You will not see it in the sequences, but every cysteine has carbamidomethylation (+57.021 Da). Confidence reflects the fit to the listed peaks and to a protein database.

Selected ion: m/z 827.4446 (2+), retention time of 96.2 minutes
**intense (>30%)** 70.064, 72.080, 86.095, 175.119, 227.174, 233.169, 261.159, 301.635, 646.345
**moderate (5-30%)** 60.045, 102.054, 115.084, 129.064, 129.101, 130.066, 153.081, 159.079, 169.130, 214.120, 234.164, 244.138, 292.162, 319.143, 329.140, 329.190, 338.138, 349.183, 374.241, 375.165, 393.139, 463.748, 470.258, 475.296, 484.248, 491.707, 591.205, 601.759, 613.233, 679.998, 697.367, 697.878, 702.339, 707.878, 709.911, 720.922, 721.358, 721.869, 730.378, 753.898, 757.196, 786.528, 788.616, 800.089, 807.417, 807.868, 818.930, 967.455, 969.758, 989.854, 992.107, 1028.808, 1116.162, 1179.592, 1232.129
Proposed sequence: FLLTGDTLFVESVGR, probability 0.90
PTMs: none
Molecular formula: C76H120N18O23
Matched intensity: 34%
Bonds covered: 6 of 14
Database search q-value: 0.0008
From protein: Hydroxyacylglutathione hydrolase (gloB, I3R898)
Measured neutral mass: 1652.875 Da
Annotated peaks: 175.12 [y1 +R], 646.35 [y6], 1179.59 [y11], 697.37 [y13²⁺ +LT], 753.90 [y14²⁺ +L], 261.16 [b2 +FL], 374.24 [b3 +L], 475.30 [b4 +T], 730.38 [b7-H2O], 233.17 [a2], 818.93 [precursor-NH3²⁺], 60.05 [imm S], 72.08 [imm V], 86.10 [imm L/I], 102.05 [imm E]

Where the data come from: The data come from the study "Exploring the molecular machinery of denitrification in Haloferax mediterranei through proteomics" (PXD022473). Sample: Haloferax mediterranei ATCC 33500. Protease used: trypsin. Fragmentation technique: CID.